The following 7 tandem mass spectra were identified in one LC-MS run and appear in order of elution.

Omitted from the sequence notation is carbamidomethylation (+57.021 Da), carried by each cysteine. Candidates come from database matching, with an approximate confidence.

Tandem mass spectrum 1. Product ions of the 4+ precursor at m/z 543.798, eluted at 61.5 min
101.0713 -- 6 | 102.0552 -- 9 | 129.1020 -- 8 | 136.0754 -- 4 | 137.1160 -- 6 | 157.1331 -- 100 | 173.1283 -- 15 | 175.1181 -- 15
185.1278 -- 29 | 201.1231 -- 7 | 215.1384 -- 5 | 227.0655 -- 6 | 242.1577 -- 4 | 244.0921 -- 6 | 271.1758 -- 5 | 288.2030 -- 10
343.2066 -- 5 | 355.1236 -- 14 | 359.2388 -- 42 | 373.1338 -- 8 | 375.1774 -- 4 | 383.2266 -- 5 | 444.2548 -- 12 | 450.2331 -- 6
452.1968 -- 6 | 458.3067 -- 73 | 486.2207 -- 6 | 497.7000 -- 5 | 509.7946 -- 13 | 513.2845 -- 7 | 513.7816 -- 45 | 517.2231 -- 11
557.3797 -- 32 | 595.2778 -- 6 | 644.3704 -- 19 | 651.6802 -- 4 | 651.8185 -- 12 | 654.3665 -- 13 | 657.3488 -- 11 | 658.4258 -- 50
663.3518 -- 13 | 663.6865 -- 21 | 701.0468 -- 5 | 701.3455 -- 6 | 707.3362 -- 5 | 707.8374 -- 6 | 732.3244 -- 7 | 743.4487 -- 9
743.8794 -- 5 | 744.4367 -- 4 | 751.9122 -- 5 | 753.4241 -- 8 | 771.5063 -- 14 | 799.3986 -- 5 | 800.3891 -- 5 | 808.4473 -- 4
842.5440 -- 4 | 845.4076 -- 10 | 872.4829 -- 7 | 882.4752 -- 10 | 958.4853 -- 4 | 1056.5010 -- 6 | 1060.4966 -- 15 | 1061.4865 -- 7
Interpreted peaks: 175.1181 is y1 +R, 288.2030 is y2 +L, 359.2388 is y3 +A, 458.3067 is y4 +V, 557.3797 is y5 +V, 658.4258 is y6 +T, 771.5063 is y7 +L, 842.5440 is y8 +A, 751.9122 is y13++, 872.4829 is y15++ +QL, 663.3518 is y17+++ +ED, 701.0468 is y18+++ +I, 185.1278 is b2 +AI, 271.1758 is y2-NH3, 799.3986 is b14-H2O++, 157.1331 is a2, 173.1283 is int(TV-CO), 201.1231 is int(TV), 215.1384 is int(LT), 244.0921 is int(DQ), 355.1236 is int(EDQ-H2O), 373.1338 is int(EDQ), 486.2207 is int(IEDQ), 101.0713 is imm. Q, 102.0552 is imm. E, 663.6865 is y17+++ iso1
Best candidate: AIEDQLKEKDCALTVVALR 0.99
Matched intensity: 61%
Backbone bonds with an ion: 12 of 18

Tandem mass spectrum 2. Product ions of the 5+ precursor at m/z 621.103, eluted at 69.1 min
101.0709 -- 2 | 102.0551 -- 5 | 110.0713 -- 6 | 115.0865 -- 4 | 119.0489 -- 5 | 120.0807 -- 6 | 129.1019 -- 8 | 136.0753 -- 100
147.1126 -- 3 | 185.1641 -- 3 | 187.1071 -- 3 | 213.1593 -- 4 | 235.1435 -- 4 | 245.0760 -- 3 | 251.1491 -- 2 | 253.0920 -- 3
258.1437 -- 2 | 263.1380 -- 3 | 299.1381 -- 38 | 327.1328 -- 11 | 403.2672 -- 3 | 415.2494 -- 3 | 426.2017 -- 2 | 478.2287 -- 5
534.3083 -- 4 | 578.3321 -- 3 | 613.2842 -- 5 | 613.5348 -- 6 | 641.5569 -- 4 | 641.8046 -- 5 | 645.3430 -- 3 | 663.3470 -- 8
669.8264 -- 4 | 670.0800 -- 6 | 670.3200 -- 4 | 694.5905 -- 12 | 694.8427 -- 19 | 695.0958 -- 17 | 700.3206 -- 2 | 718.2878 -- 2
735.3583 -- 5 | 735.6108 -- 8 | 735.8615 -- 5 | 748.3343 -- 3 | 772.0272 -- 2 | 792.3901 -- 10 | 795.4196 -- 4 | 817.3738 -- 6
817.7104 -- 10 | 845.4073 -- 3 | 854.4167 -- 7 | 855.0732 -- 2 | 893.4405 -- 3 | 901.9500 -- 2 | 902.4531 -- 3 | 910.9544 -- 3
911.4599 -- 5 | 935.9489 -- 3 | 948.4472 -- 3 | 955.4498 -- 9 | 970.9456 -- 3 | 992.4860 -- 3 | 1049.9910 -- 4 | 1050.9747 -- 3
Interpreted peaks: 147.1126 is y1 +K, 403.2672 is y3 +KQ, 534.3083 is y4 +M, 663.3470 is y5 +E, 792.3901 is y6 +E, 955.4498 is y7 +Y, 478.2287 is y7++, 970.9456 is y16++, 1049.9910 is y18++ +SA, 700.3206 is y18+++, 817.3738 is y21+++ +HDV, 855.0732 is y22+++ +L, 327.1328 is b2 +YY, 426.2017 is b3 +V, 129.1019 is y1-H2O, 258.1437 is y2-NH3, 645.3430 is y5-H2O, 669.8264 is y11-NH3++, 299.1381 is a2, 185.1641 is int(VL-CO), 187.1071 is int(VS), 213.1593 is int(VL), 235.1435 is int(YV-CO), 245.0760 is int(DE), 251.1491 is int(LH), 253.0920 is int(HD), 263.1380 is int(YV), 101.0709 is imm. Q, 102.0551 is imm. E, 110.0713 is imm. H, 136.0753 is imm. Y, 817.7104 is y21+++ iso1
Best candidate: YYVLLHDVSAGDEQRAESIYEEMKQK 0.90
Matched intensity: 63%
Backbone bonds with an ion: 12 of 25

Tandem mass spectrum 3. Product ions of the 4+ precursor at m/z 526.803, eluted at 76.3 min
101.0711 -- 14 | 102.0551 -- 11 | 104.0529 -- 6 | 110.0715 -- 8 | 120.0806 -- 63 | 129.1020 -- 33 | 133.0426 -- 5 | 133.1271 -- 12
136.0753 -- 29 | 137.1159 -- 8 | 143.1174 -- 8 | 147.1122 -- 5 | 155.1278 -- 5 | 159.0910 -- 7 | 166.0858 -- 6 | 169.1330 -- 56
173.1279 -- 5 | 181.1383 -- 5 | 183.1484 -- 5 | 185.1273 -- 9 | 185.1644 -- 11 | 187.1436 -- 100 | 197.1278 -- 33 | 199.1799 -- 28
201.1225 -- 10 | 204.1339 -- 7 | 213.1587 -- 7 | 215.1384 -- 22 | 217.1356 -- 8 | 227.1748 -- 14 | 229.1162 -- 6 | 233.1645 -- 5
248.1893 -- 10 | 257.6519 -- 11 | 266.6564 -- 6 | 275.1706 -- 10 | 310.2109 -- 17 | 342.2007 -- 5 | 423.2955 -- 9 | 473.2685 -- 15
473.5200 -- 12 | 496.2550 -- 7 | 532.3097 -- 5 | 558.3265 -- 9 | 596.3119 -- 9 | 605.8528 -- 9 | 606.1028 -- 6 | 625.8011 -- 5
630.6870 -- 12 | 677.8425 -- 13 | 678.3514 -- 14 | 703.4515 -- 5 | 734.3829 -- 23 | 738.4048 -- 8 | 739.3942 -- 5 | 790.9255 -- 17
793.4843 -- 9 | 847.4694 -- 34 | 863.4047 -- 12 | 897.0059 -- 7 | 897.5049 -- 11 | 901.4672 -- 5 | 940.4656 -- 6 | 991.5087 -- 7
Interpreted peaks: 147.1122 is y1 +K, 204.1339 is y2 +G, 275.1706 is y3 +A, 532.3097 is y5 +EK, 266.6564 is y5++, 863.4047 is y8 +ESD, 991.5087 is y9 +K, 496.2550 is y9++, 596.3119 is y11++ +SI, 677.8425 is y12++ +Y, 734.3829 is y13++ +L, 790.9255 is y14++ +L, 847.4694 is y15++ +L, 897.0059 is y16++ +V, 630.6870 is y17+++ +P, 473.2685 is y17++++, 215.1384 is b2 +TL, 129.1020 is y1-H2O, 257.6519 is y5-H2O++, 197.1278 is b2-H2O, 187.1436 is a2, 173.1279 is int(SI-CO), 185.1644 is int(VL-CO), 199.1799 is int(LL-CO), 201.1225 is int(SI), 213.1587 is int(VL), 227.1748 is int(LL), 310.2109 is int(LPV), 423.2955 is int(LPVL), 102.0551 is imm. E, 136.0753 is imm. Y, 473.5200 is y17++++ iso1, 897.5049 is y16++ iso1
Best candidate: TLPVLLLYSIKESDEKAGK 0.99
Matched intensity: 62%
Backbone bonds with an ion: 13 of 18

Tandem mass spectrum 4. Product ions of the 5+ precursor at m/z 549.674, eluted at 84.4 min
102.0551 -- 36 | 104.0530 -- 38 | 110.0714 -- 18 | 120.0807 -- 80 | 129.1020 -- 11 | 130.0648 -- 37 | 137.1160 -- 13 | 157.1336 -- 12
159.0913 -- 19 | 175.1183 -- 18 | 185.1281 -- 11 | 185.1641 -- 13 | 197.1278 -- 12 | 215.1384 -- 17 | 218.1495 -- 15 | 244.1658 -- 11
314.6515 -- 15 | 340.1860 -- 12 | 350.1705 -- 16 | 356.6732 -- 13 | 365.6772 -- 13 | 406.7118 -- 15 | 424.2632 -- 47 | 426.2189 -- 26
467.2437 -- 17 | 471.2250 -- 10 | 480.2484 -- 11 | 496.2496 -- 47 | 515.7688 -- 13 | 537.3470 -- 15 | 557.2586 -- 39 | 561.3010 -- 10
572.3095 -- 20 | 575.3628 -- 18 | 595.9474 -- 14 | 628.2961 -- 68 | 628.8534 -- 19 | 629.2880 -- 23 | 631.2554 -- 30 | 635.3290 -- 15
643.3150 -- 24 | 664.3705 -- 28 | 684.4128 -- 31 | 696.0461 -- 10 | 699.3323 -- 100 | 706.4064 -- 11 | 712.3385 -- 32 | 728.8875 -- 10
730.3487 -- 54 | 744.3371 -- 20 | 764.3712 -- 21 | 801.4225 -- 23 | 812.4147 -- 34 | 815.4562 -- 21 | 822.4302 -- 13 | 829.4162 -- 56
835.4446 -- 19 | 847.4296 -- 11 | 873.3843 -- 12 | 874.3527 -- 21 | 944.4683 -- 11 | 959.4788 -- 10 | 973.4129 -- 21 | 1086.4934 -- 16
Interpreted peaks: 175.1183 is y1 +R, 426.2189 is y3 +NH, 557.2586 is y4 +M, 628.2961 is y5 +A, 314.6515 is y5++, 699.3323 is y6 +A, 350.1705 is y6++, 812.4147 is y7 +L, 406.7118 is y7++, 847.4296 is b7, 496.2496 is b4-H2O, 643.3150 is b5-H2O, 730.3487 is b6-H2O, 365.6772 is b6-H2O++, 829.4162 is b7-H2O, 102.0551 is a1, 215.1384 is a2, 157.1336 is int(LA-CO), 185.1281 is int(LA), 104.0530 is imm. M, 110.0714 is imm. H, 120.0807 is imm. F
Best candidate: ELDRFSVLNSQHMFEVLAAMNHR 0.90
Matched intensity: 50%
Backbone bonds with an ion: 7 of 22

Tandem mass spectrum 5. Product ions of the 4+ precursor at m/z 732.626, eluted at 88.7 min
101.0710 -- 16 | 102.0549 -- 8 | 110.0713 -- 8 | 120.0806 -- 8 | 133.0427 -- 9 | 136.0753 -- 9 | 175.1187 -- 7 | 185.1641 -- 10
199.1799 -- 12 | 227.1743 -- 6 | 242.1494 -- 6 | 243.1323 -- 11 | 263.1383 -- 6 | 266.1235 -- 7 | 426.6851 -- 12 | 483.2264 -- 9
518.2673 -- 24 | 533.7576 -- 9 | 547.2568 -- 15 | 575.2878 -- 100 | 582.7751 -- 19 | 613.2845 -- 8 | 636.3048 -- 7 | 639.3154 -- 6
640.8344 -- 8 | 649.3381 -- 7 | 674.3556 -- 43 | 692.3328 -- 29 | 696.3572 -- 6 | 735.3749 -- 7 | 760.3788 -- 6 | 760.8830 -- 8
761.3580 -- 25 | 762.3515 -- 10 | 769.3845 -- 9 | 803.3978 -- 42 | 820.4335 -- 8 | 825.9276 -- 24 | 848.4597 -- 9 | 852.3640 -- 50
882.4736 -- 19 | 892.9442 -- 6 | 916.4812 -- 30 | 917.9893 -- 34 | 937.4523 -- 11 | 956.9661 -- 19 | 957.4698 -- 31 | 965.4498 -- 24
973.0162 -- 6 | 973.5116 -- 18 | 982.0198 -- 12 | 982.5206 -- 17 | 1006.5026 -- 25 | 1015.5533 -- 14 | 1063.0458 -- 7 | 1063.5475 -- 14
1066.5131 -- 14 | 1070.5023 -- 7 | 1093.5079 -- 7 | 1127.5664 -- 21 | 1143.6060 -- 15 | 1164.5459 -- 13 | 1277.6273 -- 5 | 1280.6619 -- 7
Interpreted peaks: 175.1187 is y1 +R, 518.2673 is y5, 575.2878 is y6 +G, 674.3556 is y7 +V, 803.3978 is y8 +E, 916.4812 is y9 +L, 1015.5533 is y10 +V, 1143.6060 is y11 +Q, 1280.6619 is y12 +H, 640.8344 is y12++, 769.3845 is y14++ +EQ, 825.9276 is y15++ +L, 882.4736 is y16++ +L, 917.9893 is y17++ +A, 982.0198 is y18++ +Q, 692.3328 is b6, 852.3640 is b7 +C, 426.6851 is b7++, 965.4498 is b8 +I, 483.2264 is b8++, 1093.5079 is b9 +Q, 547.2568 is b9++, 1164.5459 is b10 +A, 582.7751 is b10++, 1277.6273 is b11 +L, 639.3154 is b11++, 760.3788 is b13++ +LE, 892.9442 is b15++ +QH, 956.9661 is b16++ +Q, 1006.5026 is b17++ +V, 1063.0458 is b18++ +L, 1127.5664 is b19++ +E, 696.3572 is y13-NH3++, 760.8830 is y14-NH3++, 973.0162 is y18-H2O++, 973.5116 is y18-NH3++, 937.4523 is a8, 199.1799 is int(LL-CO), 227.1743 is int(LL), 242.1494 is int(IQ), 243.1323 is int(LE), 266.1235 is int(QH), 101.0710 is imm. Q, 102.0549 is imm. E, 110.0713 is imm. H, 120.0806 is imm. F, 133.0427 is imm. C(cam), 957.4698 is b16++ iso1, 982.5206 is y18++ iso1, 1063.5475 is b18++ iso1
Best candidate: TRTFADCIQALLEQHQVLEVGGNTAR 0.99
Matched intensity: 86%
Backbone bonds with an ion: 17 of 25

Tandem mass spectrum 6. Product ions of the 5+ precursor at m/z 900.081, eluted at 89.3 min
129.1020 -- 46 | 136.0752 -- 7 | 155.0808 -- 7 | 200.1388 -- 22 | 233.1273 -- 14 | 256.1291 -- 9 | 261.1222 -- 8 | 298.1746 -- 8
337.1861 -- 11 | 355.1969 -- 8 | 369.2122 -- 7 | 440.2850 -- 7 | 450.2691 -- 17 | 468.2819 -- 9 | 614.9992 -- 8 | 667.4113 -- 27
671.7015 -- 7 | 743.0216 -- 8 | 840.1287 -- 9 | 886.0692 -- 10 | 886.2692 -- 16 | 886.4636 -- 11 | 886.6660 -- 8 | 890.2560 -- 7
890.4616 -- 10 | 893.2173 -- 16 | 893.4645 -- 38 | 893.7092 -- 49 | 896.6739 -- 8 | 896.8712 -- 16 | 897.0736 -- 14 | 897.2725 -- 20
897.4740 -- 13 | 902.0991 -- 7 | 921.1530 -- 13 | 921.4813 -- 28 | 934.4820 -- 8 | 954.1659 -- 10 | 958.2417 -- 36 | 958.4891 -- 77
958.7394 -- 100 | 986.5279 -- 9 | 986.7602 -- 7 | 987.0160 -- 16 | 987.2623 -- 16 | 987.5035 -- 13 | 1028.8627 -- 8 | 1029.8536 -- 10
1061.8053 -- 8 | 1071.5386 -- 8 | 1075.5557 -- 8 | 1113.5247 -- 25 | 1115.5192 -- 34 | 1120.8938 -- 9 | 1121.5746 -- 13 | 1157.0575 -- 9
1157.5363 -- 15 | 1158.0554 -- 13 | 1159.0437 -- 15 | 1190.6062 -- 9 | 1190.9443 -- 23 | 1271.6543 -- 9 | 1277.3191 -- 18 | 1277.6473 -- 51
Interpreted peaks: 890.4616 is y8, 614.9992 is y16+++, 671.7015 is y18+++ +GL, 921.1530 is y24+++, 954.1659 is y25+++ +V, 1028.8627 is y27+++ +SH, 1071.5386 is y28+++ +Q, 1190.6062 is y31+++ +PLF, 1277.3191 is y33+++ +PY, 200.1388 is b2 +AK, 667.4113 is b7, 337.1861 is b4-NH3, 896.6739 is prec-NH3^5, 136.0752 is imm. Y, 896.8712 is prec-NH3^5 iso1, 897.0736 is prec-NH3^5 iso2, 897.2725 is prec-NH3^5 iso3, 921.4813 is y24+++ iso1, 1190.9443 is y31+++ iso1, 1277.6473 is y33+++ iso1
Best candidate: AKGPVTIPYPLFQSHVEDLYVEGLPEGIPFRRPSTYGIPR 0.90
Matched intensity: 29%
Backbone bonds with an ion: 10 of 39

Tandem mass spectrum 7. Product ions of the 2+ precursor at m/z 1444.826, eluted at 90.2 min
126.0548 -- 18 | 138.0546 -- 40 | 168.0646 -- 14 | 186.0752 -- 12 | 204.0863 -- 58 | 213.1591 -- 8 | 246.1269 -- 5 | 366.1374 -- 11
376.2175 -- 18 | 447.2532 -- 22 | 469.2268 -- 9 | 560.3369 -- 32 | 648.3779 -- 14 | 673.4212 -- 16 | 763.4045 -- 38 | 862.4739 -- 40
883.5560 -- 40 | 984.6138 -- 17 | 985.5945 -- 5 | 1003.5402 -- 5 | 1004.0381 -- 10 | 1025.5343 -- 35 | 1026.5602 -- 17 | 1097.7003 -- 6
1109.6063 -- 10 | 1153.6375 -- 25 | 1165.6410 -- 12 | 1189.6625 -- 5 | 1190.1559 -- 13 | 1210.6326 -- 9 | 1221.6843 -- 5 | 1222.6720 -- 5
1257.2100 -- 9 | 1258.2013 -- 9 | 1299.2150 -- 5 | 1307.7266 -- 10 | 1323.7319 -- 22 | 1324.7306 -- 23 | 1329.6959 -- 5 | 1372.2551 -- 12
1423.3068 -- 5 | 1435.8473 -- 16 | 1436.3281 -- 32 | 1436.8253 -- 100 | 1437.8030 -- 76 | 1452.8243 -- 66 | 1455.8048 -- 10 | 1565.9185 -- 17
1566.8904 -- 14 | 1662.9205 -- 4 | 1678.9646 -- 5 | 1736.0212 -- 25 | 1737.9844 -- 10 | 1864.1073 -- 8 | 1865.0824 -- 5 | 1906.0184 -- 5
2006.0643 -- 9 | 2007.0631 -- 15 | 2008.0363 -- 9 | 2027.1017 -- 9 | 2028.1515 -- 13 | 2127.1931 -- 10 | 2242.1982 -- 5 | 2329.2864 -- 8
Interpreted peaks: 376.2175 is y3 +TQK, 447.2532 is y4 +A, 560.3369 is y5 +L, 673.4212 is y6 +I, 883.5560 is y8 +PL, 984.6138 is y9 +T, 1097.7003 is y10 +L, 1452.8243 is y13 +PEE, 1565.9185 is y14 +L, 1678.9646 is y15 +L, 1736.0212 is y16 +G, 1864.1073 is y17 +K, 1189.6625 is y21++, 213.1591 is b2 +VL, 648.3779 is b6, 763.4045 is b7 +D, 862.4739 is b8 +V, 1025.5343 is b9 +Y, 1153.6375 is b10 +K, 1210.6326 is b11 +G, 1323.7319 is b12 +L, 1436.8253 is b13 +L, 1662.9205 is b15 +PE, 2006.0643 is b18 +ELT, 1003.5402 is b18++, 2329.2864 is b21 +PLI, 1221.6843 is b22++ +L, 1257.2100 is b23++ +A, 1307.7266 is b24++ +T, 1299.2150 is b24-NH3++, 1436.3281 is prec-NH3++, 469.2268 is int(LPEE), 1004.0381 is b18++ iso1, 1190.1559 is y21++ iso1, 1324.7306 is b12 iso1, 2007.0631 is b18 iso1
Best candidate: VLVAQHDVYKGLLPEELTPLILATQK 0.99
Matched intensity: 63%
Backbone bonds with an ion: 19 of 25

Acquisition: Sample organism: Homo sapiens. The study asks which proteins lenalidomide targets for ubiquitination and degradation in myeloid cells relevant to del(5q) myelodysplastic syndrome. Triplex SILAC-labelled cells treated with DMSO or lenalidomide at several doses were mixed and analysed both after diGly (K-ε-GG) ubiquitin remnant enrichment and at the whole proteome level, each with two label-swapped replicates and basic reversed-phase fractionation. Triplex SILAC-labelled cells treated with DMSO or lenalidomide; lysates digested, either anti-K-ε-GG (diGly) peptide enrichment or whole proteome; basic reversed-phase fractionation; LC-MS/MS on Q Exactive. Experimental condition: extract: whole proteome; method: triplex SILAC (light/medium/heavy), basic reversed-phase fractionation, Q Exactive; silac mix: light lenalidomide 1 uM, medium lenalidomide 10 uM, heavy DMSO; fraction: 07. Proteolysis was carried out with trypsin. Fragmentation used: HCD.